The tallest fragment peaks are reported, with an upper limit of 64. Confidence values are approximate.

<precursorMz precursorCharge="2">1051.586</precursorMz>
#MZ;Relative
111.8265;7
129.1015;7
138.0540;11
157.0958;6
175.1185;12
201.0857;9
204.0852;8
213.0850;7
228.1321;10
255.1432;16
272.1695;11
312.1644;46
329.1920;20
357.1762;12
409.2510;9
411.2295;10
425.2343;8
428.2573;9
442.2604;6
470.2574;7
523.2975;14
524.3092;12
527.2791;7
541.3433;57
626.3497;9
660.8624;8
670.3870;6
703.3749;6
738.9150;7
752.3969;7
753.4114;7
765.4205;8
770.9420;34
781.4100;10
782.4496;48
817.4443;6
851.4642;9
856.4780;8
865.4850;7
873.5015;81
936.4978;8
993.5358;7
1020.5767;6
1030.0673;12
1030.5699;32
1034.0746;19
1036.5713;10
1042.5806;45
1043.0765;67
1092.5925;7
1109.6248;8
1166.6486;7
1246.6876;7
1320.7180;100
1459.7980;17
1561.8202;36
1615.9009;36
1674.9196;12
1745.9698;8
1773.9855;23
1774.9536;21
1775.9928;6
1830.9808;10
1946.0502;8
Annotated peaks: 175.1185 = y1 +R, 272.1695 = y2 +P, 329.1920 = y3 +G, 428.2573 = y4 +V, 541.3433 = y5 +L, 670.3870 = y6 +E, 856.4780 = y8 +SV, 1109.6248 = y11 +GPV, 1166.6486 = y12 +G, 1320.7180 = y14 +PG, 660.8624 = y14++, 738.9150 = y15++ +R, 1745.9698 = y18 +LGV, 873.5015 = y18++, 1946.0502 = y20 +AE, 157.0958 = b2 +GV, 228.1321 = b3 +A, 357.1762 = b4 +E, 470.2574 = b5 +L, 527.2791 = b6 +G, 626.3497 = b7 +V, 782.4496 = b8 +R, 993.5358 = b11 +PGG, 1246.6876 = b14 +GPV, 1561.8202 = b17 +SVE, 781.4100 = b17++, 1674.9196 = b18 +L, 1773.9855 = b19 +V, 1830.9808 = b20 +G, 255.1432 = y2-NH3, 312.1644 = y3-NH3, 411.2295 = y4-NH3, 524.3092 = y5-NH3, 1092.5925 = y11-NH3, 1459.7980 = y15-NH3, 1615.9009 = y17-NH3, 765.4205 = b8-NH3, 129.1015 = a2, 442.2604 = a5, 1042.5806 = precursor-H2O++, 1043.0765 = precursor-NH3++, 201.0857 = AE internal
Call: GVAELGVRPGGGPVSVELVGPR
Confidence: 99%
Chemical formula: C92H156N28O28 | Monoisotopic mass: 2101.1644 Da | Matched intensity: 77% | Bonds covered: 16 of 21 | Source protein: Immunoglobulin superfamily member 8 (IGSF8, Q969P0) | Position in protein: 504-525

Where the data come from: The material is from Homo sapiens. Spectra were acquired by HCD fragmentation.